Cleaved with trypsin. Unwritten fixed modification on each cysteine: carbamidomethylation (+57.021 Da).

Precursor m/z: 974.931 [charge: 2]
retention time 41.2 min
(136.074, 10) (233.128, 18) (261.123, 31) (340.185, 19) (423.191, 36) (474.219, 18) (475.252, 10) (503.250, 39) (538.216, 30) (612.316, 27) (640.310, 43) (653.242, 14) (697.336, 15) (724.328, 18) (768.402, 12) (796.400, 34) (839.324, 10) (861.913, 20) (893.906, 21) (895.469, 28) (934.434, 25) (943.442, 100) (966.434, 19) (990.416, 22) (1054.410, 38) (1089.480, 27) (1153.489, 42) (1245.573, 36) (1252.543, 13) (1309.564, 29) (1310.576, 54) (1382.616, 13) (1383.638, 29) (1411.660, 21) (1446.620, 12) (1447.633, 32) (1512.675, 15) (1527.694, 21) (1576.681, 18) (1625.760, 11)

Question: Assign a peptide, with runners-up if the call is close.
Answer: {"YPIEHGVVTNWDDM(ox)EK": "90%"}

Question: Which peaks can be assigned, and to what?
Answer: 423.191 y3 | 538.216 y4 | 653.242 y5 | 839.324 y6 | 1054.410 y8 | 1153.489 y9 | 1252.543 y10 | 1309.564 y11 | 1446.620 y12 | 261.123 b2 | 503.250 b4 | 640.310 b5 | 697.336 b6 | 796.400 b7 | 895.469 b8 | 1411.660 b12 | 474.219 y4-CH4SO | 990.416 y8-CH4SO | 1089.480 y9-CH4SO | 1245.573 y11-CH4SO | 233.128 a2 | 475.252 a4 | 612.316 a5 | 768.402 a7 | 966.434 precursor-NH3^2+ | 340.185 internal PIE | 136.074 immonium Y

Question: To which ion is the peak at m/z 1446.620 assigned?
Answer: What appears at m/z 1446.620 is y12, namely the last 12 residues (HGVVTNWDDMEK), charge 1+.

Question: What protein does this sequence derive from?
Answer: Actin (SMACR_04416, A0A8S8ZT67), residues 69 to 84.

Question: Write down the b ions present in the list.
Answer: b2, b4, b5, b6, b7, b8 and b12.